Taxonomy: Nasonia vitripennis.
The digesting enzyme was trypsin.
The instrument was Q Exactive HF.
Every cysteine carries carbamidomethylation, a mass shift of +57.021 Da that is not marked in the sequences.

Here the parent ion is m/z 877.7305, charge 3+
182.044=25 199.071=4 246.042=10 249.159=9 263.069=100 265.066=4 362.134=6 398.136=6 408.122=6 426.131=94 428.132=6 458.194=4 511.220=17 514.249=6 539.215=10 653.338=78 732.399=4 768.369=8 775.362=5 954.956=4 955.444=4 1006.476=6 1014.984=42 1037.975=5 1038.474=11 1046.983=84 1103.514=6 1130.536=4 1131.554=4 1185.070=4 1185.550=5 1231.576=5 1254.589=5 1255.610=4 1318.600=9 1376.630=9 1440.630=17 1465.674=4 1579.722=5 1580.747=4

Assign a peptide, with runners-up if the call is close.
- DM[Oxidation]YIPSSLENFSTSM[Oxidation]KDPAFYR (confidence 0.99)

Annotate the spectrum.
y5 653.34, y6 768.37, y9 1130.54, y10 1231.58, y11 1318.60, y12 1465.67, y13 1579.72, y16++ 954.96, y18++ 1046.98, y19++ 1103.51, y20++ 1185.07, b2 263.07, b3 426.13, b4 539.22, y18-CH4SO++ 1014.98, y18-H2O++ 1037.98, y18-NH3++ 1038.47, b2-CH4SO 199.07, b3-CH4SO 362.13, b3-H2O 408.12, a3 398.14, a4 511.22, int(PSSLE) 514.25

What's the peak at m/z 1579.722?
The ion y13 gives the peak at m/z 1579.722; it corresponds to the last 13 residues (NFSTSMKDPAFYR), charge 1+.

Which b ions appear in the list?
b2, b3 and b4.

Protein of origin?
Uncharacterized protein (A0A7M7TCF4), residues 419 to 440.

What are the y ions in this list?
y5, y6, y9, y10, y11, y12, y13, y16, y18, y19 and y20.